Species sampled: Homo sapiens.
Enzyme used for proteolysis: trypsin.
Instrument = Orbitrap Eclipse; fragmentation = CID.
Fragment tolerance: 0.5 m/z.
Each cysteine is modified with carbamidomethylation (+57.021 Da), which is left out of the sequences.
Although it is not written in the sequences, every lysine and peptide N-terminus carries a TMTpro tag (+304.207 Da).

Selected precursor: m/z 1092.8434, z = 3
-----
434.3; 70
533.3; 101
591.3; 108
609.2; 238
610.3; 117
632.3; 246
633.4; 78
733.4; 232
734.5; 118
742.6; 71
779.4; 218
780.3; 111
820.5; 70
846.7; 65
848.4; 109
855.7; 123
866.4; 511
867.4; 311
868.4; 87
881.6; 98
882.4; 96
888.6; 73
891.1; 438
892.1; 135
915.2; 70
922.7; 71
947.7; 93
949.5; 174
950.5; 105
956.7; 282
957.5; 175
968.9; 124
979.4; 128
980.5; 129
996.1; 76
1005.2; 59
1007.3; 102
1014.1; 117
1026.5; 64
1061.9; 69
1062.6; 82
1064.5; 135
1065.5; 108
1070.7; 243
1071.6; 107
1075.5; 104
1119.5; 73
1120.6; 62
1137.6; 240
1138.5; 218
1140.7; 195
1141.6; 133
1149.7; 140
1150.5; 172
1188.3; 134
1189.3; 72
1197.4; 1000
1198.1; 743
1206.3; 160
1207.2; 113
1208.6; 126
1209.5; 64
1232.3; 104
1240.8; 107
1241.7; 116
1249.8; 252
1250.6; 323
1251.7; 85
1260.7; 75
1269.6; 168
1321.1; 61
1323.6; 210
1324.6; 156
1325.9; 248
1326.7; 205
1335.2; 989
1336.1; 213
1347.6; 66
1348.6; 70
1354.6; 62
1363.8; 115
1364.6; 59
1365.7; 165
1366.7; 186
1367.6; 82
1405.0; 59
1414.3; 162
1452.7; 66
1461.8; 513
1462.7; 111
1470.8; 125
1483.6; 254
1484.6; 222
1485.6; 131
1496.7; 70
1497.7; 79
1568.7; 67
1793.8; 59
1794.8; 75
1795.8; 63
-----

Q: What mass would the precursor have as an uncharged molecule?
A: The calculation (m/z − 1.00728) × 3 returns 3275.508 Da.

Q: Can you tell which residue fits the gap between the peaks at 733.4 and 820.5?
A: The peaks are 87.1 apart, matching serine (S) with residue mass 87.0.

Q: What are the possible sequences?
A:
  EVVTSEDGSDCPEAMDLGTLSGIGTLDGF [firm, 99%]

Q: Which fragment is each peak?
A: 609.2 (y6); 779.4 (y8); 866.4 (y9); 979.4 (y10); 1137.6 (y12); 1250.6 (y13); 1365.7 (y14); 1496.7 (y15); 1793.8 (y18); 434.3 (b1); 533.3 (b2); 632.3 (b3); 733.4 (b4); 820.5 (b5); 949.5 (b6); 1064.5 (b7); 1208.6 (b9); 1323.6 (b10); 1483.6 (b11); 891.1 (b14^2); 956.7 (b15^2); 1014.1 (b16^2); 1070.7 (b17^2); 1149.7 (b19^2); 1206.3 (b20^2); 1249.8 (b21^2); 591.3 (y6-H2O); 848.4 (y9-H2O); 1062.6 (y11-H2O); 1119.5 (y12-H2O); 1347.6 (y14-H2O); 1140.7 (b19-H2O^2); 1197.4 (b20-H2O^2); 610.3 (y6 13C); 633.4 (b3 13C); 734.5 (b4 13C); 780.3 (y8 13C); 867.4 (y9 13C); 950.5 (b6 13C); 1065.5 (b7 13C); 1120.6 (y12-H2O 13C); 1138.5 (y12 13C); 1209.5 (b9 13C); 1251.7 (y13 13C); 1324.6 (b10 13C); 1484.6 (b11 13C); 1497.7 (y15 13C); 1794.8 (y18 13C)

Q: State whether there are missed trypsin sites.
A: None.

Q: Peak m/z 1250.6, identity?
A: Peak at m/z 1250.6, assigned y13: the last 13 residues (LGTLSGIGTLDGF), charge 1+.